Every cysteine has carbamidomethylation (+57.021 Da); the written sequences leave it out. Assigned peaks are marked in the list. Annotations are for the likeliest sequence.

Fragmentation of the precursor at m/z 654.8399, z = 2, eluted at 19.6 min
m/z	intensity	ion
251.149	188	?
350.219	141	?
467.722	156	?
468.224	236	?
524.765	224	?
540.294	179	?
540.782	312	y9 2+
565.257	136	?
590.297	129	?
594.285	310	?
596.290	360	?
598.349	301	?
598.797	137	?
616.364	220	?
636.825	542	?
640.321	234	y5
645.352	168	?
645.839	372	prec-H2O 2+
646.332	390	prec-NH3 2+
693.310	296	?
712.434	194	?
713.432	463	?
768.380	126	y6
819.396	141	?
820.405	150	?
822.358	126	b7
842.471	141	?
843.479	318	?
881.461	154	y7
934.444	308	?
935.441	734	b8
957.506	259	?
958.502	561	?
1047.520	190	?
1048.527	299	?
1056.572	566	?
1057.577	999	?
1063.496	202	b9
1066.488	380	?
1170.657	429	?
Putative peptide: VEAQLQELQVK with an aluminium ion in place of three protons (+23.958 Da) (unlocalised)
Assignment confidence: 0.90
From protein: Myosin-9 (MYH9, P35579)
Protein positions: 1250-1260
Protein's organism: Homo sapiens
Observed mass: 1307.665 Da

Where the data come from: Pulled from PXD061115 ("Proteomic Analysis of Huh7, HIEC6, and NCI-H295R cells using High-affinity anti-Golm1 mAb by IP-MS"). Sample organism: Homo sapiens. Sample details: strain: NCI-H295R; treatment: control IgG pull-down; extract: immunoprecipitation. Proteolytic enzyme: trypsin. Run on Bruker Daltonics timsTOF series.